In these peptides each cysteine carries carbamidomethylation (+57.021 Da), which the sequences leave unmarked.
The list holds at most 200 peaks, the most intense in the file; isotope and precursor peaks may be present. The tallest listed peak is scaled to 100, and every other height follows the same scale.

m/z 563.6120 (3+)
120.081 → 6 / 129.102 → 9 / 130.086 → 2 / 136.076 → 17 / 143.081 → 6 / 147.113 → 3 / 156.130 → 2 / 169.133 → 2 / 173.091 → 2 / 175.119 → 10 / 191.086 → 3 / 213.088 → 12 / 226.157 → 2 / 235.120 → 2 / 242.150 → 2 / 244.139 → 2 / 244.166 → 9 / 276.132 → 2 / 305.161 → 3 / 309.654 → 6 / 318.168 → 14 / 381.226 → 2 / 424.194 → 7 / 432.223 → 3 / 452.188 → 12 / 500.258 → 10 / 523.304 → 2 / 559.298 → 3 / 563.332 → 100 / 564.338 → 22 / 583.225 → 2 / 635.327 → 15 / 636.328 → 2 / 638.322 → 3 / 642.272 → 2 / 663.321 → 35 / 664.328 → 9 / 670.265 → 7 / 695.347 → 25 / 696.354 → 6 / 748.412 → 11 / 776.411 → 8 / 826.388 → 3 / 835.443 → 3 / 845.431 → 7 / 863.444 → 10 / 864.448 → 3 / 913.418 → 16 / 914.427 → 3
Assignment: SRAQGYISMGDAAHPK, confident, 99%
Calculated mass: 1687.8100 Da
Precursor mass error: +2.4 ppm
Cleavages seen: 11 of 15
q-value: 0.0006
Observed mass: 1687.814 Da
Annotated peaks: 129.102 y1-18; 130.086 y1-17; 136.076 immonium Y; 143.081 internal-AA; 147.113 y1; 226.157 y2-18; 235.120 internal-HP; 244.139 b2; 244.166 y2; 381.226 y3; 432.223 b8^2+; 500.258 b5; 523.304 y5; 635.327 a6; 636.328 a6 M+1; 638.322 y6; 663.321 b6; 664.328 b6 M+1; 695.347 y7; 696.354 y7 M+1; 748.412 a7; 776.411 b7; 826.388 y8; 835.443 a8; 845.431 b8-18; 863.444 b8; 864.448 b8 M+1; 913.418 y9; 914.427 y9 M+1

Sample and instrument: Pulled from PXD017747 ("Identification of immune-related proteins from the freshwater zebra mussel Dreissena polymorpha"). The sample is from Dreissena polymorpha. The proteins had been digested by trypsin. What were the spectra measured on? Q Exactive HF.